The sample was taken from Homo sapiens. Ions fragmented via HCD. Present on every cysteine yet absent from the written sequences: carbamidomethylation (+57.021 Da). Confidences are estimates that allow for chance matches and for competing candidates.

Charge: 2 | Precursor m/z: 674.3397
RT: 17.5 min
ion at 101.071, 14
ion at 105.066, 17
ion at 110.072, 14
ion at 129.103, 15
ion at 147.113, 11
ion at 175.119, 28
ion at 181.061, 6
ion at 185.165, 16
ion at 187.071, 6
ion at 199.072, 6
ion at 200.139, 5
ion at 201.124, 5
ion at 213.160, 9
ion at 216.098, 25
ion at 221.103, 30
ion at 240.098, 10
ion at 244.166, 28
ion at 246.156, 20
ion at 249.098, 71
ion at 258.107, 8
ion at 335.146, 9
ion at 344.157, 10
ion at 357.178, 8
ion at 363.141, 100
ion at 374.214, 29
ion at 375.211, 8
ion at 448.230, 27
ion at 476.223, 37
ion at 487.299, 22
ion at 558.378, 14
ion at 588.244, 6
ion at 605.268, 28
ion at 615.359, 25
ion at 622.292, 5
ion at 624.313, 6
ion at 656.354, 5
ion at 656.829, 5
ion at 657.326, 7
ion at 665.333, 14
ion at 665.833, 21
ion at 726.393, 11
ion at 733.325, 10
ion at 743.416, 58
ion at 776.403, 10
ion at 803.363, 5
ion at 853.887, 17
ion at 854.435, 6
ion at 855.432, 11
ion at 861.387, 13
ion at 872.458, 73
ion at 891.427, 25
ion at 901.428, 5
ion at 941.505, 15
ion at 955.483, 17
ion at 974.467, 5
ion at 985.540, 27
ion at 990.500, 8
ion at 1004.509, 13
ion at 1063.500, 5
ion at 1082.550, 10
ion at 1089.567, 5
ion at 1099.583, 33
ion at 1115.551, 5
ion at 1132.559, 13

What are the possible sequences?
(pyro)-QHNLEQQIQAR
Match confidence: almost certain

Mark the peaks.
  101.071 imm(Q)
  110.072 imm(H)
  175.119 y_1
  221.103 a_2
  240.098 int. EQ-H2O
  246.156 y_2
  249.098 b_2
  258.107 int. EQ
  335.146 a_3
  357.178 int. NLE
  363.141 b_3
  374.214 y_3
  448.230 a_4
  476.223 b_4
  487.299 y_4
  588.244 b_5-NH3
  605.268 b_5
  615.359 y_5
  665.333 p-H2O++
  665.833 p-NH3++
  726.393 y_6-NH3
  733.325 b_6
  743.416 y_6
  855.432 y_7-NH3
  861.387 b_7
  872.458 y_7
  974.467 b_8
  985.540 y_8
  1082.550 y_9-NH3
  1099.583 y_9

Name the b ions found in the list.
b2, b3, b4, b5, b6, b7 and b8.